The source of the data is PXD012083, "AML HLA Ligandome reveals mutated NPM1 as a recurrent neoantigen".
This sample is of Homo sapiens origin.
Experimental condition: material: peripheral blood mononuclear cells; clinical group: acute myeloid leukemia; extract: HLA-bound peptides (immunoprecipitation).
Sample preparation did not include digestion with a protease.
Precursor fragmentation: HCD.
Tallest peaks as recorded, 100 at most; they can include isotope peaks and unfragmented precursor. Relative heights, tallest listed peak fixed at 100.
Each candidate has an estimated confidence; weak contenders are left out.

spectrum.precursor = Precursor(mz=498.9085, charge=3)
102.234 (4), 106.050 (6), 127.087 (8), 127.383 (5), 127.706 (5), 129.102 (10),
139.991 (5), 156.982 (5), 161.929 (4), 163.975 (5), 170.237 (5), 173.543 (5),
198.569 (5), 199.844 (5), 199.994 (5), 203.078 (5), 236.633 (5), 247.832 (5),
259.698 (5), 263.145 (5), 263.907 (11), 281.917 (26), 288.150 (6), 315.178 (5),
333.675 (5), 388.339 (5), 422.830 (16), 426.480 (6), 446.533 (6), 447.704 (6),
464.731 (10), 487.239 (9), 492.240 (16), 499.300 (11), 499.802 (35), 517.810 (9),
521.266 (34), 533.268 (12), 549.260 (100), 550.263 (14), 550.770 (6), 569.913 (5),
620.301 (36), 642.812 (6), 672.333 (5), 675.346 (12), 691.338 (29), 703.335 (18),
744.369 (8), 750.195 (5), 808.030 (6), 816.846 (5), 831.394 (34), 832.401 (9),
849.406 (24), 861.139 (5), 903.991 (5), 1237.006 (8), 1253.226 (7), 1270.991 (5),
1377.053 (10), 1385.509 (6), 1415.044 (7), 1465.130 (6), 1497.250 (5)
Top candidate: RMFGGPGTASRPSSS (high)
Chemical formula: C61H99N21O21S | Calculated monoisotopic mass: 1493.7045 Da | Precursor mass error: -0.6 ppm | Share of listed intensity explained: 50% | Bond coverage: 9 of 14 | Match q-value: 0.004 | Source protein: Vimentin (VIM, P08670) | Organism: Homo sapiens
Peak identities: y1 = 106.050 | b2 = 288.150 | ASR internal = 315.178 | y10-H2O²⁺ = 464.731 | b4 = 492.240 | a5 = 521.266 | y5 = 533.268 | b5 = 549.260 | b5 M+1 = 550.263 | y6 = 620.301 | b13-H2O²⁺ = 642.812 | y7 = 691.338 | b7 = 703.335 | y9-H2O = 831.394 | y9-H2O M+1 = 832.401 | y9 = 849.406